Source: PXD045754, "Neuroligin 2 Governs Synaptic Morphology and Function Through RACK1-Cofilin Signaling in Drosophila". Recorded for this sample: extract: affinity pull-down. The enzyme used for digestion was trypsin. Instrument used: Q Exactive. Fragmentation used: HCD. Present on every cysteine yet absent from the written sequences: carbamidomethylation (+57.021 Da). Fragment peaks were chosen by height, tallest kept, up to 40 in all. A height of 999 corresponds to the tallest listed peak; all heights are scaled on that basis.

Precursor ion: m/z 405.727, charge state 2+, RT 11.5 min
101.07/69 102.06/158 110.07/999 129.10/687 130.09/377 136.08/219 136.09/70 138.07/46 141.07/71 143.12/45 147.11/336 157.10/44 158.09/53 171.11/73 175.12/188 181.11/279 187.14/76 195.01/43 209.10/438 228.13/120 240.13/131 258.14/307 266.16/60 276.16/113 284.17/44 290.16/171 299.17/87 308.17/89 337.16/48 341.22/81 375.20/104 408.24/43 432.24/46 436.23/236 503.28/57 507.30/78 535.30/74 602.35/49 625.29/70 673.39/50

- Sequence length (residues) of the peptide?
  It contains 8 residues.

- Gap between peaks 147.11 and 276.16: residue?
  The residue mass of glutamate (E) is 129.04, which matches the gap of 129.05.

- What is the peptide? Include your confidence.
  HAVAGVEK
Match confidence: 0.99

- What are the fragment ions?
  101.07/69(?) 102.06/158(imm. E) 110.07/999(imm. H) 129.10/687(y1-H2O) 130.09/377(y1-NH3) 136.08/219(?) 136.09/70(?) 138.07/46(?) 141.07/71(?) 143.12/45(internal AV-CO) 147.11/336(y1) 157.10/44(internal GV) 158.09/53(?) 171.11/73(internal AV) 175.12/188(?) 181.11/279(a2) 187.14/76(?) 195.01/43(?) 209.10/438(b2) 228.13/120(internal VAG) 240.13/131(?) 258.14/307(y2-H2O) 266.16/60(?) 276.16/113(y2) 284.17/44(?) 290.16/171(b3-H2O) 299.17/87(internal AVAG) 308.17/89(b3) 337.16/48(?) 341.22/81(?) 375.20/104(?) 408.24/43(a5) 432.24/46(y4) 436.23/236(b5) 503.28/57(y5) 507.30/78(a6) 535.30/74(b6) 602.35/49(y6) 625.29/70(?) 673.39/50(y7)